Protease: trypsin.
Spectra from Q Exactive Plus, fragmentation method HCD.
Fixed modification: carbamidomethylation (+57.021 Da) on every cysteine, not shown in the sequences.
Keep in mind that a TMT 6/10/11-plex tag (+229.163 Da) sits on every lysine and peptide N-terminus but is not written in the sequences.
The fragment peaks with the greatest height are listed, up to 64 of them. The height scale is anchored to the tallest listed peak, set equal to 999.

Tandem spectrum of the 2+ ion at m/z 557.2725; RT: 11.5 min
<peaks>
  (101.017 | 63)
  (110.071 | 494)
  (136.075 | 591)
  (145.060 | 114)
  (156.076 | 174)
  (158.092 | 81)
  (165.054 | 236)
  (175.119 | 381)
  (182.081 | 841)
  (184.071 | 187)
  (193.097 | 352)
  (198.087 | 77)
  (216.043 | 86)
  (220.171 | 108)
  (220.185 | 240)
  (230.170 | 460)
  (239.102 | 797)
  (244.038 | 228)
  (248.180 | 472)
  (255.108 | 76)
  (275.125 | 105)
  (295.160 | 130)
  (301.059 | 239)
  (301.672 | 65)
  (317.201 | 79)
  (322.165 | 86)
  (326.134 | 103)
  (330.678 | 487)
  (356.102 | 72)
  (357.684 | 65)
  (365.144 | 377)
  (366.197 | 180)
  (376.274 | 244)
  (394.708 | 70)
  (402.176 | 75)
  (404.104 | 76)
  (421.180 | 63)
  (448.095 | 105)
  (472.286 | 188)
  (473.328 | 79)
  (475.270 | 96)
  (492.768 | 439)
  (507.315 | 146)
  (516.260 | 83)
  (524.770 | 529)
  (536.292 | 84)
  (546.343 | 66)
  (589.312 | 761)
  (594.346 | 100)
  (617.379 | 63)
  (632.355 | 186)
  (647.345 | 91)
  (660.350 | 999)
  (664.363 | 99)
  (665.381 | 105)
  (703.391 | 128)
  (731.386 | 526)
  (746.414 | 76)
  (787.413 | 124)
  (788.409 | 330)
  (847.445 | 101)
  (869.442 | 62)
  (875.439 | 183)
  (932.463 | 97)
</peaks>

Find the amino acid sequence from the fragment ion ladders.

The precursor is at m/z 557.2725, its charge is 2+, and its neutral mass is 1112.530 Da.

y ladder as read from the C-terminus, with water plus a proton (19.018) as the base:
y1 182.081: +163.063 = Y
y2 239.102: +57.021 = G
y3 326.134: +87.032 = S
Interval from the last y ion to the full peptide (MH+): 787.40 = a stretch that the mass alone does not identify

b series from the N-terminal end, starting value H+ (1.007):
b1 317.201: +316.194 = S with the terminal +229.16
b3 475.270: +158.069 = a gap consistent with A + S, or G + T
b4 589.312: +114.042 = N
b5 660.350: +71.038 = A
b6 731.386: +71.036 = A
b7 788.409: +57.023 = G
b8 875.439: +87.030 = S
b9 932.463: +57.024 = G
Step from the last b ion to MH+ less water: 163.06 = Y

Putting the steps together: S<158.069>NAAGSGY. This is not a full sequence.

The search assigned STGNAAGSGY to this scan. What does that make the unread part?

158.069: TG, 158.069 by calculation
Peptide mass: 1112.530 Da (calculated).

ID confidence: confident, 99%
What each peak is: 182.081 is y1, 239.102 is y2, 326.134 is y3, 317.201 is b1, 475.270 is b3, 589.312 is b4, 660.350 is b5, 731.386 is b6, 788.409 is b7, 875.439 is b8, 932.463 is b9, 365.144 is y4-H2O, 632.355 is a5, 703.391 is a6, 847.445 is a8, 145.060 is int(GS), 136.075 is imm Y, 230.170 is intact tag